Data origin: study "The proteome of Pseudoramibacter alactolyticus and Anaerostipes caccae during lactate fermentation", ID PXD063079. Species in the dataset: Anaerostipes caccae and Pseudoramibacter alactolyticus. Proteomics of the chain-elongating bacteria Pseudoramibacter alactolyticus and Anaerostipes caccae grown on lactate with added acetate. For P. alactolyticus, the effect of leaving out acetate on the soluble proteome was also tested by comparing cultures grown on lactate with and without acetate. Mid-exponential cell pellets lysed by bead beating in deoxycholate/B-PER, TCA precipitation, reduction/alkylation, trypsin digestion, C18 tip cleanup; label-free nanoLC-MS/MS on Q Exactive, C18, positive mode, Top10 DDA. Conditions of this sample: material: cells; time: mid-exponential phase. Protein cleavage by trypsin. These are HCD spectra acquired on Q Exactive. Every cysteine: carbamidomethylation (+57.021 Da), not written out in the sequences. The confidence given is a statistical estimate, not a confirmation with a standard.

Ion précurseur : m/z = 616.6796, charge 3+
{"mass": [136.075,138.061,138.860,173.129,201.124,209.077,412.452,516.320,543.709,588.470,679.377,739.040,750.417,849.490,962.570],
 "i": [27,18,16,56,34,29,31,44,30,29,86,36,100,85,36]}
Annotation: 516.32 = y4; 679.38 = y5 +Y; 750.42 = y6 +A; 849.49 = y7 +V; 962.57 = y8 +I; 201.12 = b2 +SL; 173.13 = a2; 136.08 = Y immonium
Sequences that fit:
1. SLNLSNSVAIVAYEVLR, fairly confident
Modified residues: none | Calculated monoisotopic mass: 1847.0153 Da | Cleavages seen: 6 of 16 | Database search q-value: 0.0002 | Source protein: Putative tRNA (cytidine(34)-2'-O)-methyltransferase (ANACAC_02009, B0MEL4) | Location: 132-148